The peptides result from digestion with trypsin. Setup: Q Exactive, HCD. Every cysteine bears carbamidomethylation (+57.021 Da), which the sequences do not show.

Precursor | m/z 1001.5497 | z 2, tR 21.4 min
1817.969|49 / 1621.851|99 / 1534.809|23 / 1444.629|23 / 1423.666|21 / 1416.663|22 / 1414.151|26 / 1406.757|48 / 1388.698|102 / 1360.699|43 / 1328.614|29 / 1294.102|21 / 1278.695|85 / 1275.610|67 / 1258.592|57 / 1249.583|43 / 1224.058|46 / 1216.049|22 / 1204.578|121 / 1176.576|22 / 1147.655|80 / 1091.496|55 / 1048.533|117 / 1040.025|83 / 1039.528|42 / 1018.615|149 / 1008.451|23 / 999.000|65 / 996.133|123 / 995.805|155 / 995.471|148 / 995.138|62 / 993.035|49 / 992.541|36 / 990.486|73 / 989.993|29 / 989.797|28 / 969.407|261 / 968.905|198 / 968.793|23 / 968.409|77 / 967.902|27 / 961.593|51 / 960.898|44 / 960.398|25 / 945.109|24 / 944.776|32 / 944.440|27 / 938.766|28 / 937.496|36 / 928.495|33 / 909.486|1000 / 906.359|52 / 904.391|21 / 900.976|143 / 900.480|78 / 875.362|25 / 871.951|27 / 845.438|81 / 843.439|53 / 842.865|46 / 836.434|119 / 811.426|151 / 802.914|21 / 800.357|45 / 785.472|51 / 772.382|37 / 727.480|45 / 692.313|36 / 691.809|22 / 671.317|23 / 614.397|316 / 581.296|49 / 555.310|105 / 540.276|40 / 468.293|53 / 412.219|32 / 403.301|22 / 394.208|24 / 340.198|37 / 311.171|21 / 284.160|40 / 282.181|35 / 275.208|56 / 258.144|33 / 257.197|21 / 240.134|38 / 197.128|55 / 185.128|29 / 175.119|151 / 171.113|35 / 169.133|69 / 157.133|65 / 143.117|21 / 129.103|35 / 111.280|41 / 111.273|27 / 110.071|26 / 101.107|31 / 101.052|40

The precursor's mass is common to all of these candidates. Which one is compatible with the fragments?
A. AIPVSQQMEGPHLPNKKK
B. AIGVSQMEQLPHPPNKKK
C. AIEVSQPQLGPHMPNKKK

Option: A; peptide: AIPVSQQMEGPHLPNKKK.

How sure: 99%
Ions assigned: 101.107 is Imm-K | 110.071 is Imm-H | 129.103 is y(1)-H2O | 157.133 is a(2) | 169.133 is internal PV-CO | 185.128 is b(2) | 197.128 is internal PV | 257.197 is y(2)-H2O | 275.208 is y(2) | 282.181 is b(3) | 284.160 is internal PVS | 340.198 is internal PNK | 403.301 is y(3) | 412.219 is internal PVSQ | 468.293 is internal PNKK | 540.276 is internal PVSQQ | 614.397 is y(5) | 671.317 is internal PVSQQM | 727.480 is y(6) | 802.914 is y(14)-NH3^2+ | 811.426 is y(14)^2+ | 900.480 is y(16)-H2O^2+ | 900.976 is y(16)-NH3^2+ | 909.486 is y(16)^2+ | 928.495 is b(17)^2+ | 961.593 is y(8) | 992.541 is p-H2O^2+ | 993.035 is p-NH3^2+ | 1018.615 is y(9) | 1147.655 is y(10) | 1258.592 is b(12)-NH3 | 1275.610 is b(12) | 1278.695 is y(11) | 1360.699 is a(13) | 1388.698 is b(13) | 1406.757 is y(12) | 1534.809 is y(13) | 1621.851 is y(14) | 1817.969 is y(16)